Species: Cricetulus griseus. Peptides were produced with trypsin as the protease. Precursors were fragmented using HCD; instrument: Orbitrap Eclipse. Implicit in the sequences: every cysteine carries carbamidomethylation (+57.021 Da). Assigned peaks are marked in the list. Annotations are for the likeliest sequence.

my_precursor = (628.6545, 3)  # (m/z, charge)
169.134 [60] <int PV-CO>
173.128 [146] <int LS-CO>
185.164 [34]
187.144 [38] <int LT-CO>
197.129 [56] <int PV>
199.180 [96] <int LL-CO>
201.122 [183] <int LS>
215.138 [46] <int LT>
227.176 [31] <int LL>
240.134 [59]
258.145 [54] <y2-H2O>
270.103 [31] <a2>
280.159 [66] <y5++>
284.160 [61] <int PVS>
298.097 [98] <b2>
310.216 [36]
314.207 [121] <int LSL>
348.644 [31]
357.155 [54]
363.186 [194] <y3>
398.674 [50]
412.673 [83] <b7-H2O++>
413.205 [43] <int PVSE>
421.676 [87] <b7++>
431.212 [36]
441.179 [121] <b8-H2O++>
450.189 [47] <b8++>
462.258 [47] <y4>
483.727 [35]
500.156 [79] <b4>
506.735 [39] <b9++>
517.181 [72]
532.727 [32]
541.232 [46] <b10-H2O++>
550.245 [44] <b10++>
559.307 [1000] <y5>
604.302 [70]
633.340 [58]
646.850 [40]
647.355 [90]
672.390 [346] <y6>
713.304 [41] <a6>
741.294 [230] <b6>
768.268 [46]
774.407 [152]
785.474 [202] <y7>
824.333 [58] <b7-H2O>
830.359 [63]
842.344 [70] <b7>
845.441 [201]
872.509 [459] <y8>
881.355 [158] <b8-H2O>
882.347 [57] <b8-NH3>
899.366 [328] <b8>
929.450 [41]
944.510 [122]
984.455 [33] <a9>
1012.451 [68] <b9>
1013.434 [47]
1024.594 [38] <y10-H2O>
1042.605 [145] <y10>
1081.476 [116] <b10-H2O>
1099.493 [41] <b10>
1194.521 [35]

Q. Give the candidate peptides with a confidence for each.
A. CHSDQLTGLSLLPVSEK, probability 0.99

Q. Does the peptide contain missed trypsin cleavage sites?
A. No missed cleavages.

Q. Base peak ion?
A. m/z 559.307, ion y5, the last 5 residues (PVSEK), charge 1+.